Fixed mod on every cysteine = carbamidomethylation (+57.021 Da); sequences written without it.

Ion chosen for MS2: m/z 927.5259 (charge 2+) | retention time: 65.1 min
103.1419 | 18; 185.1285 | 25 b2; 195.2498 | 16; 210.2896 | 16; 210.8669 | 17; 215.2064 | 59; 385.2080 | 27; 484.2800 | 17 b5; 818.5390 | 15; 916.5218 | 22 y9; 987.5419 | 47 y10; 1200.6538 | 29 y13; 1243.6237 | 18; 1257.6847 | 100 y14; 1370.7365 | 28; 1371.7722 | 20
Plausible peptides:
* ALVAELGGGVAANITSIAAR (confidence 0.90)
Modified residues: none
Chemical formula: C80H140N24O26
Error: +0.1 ppm
Explained intensity: 51%
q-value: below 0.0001
Observed mass: 1853.037 Da
Residues the ladder does not order: A1-L2, V3-E5, G8-V10, A12-R20

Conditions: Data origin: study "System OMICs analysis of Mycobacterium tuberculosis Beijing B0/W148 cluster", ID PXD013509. Sample from Mycobacterium tuberculosis. Sample conditions: material: cells; medium: Middlebrook 7H9 with OADC; extract: whole-cell lysate, in-gel trypsin digest. Protein cleavage by trypsin. The instrument was Q Exactive.